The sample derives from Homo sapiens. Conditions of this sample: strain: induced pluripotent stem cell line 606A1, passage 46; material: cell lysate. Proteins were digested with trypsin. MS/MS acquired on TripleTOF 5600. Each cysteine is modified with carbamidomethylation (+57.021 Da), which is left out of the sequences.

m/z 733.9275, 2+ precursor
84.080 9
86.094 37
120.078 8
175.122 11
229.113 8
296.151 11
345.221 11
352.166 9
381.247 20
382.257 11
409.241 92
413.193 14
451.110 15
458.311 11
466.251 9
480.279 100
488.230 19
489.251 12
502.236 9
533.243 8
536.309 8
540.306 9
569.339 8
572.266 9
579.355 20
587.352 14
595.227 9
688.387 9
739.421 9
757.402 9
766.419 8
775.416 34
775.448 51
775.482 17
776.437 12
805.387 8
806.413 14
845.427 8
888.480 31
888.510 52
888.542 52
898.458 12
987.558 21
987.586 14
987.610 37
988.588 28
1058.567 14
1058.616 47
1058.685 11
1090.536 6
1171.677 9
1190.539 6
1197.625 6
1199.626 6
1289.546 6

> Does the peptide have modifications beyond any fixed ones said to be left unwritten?
Yes, report cyclisation to pyroglutamate on the N-terminus.

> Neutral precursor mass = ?
1465.840 Da, obtained as 2 × (m/z − 1.00728).

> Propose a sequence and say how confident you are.
1. (-17.03)-QIALAVLSTELAVR (confidence 99%)

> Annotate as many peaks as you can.
imm L/I = 86.094, y1 = 175.122, y3 = 345.221, a4 = 381.247, b4 = 409.241, y4 = 458.311, b5 = 480.279, y5-18 = 569.339, b6 = 579.355, y5 = 587.352, y6 = 688.387, y7 = 775.416, y8 = 888.510, y9 = 987.586, y10 = 1058.616

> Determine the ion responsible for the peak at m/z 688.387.
The peak at m/z 688.387 is y6: the last 6 residues (TELAVR), charge 1+.

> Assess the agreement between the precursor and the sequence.
Theoretical m/z = 733.9325, thus error = -6.8 ppm.

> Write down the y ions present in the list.
y1, y3, y4, y5, y6, y7, y8, y9 and y10.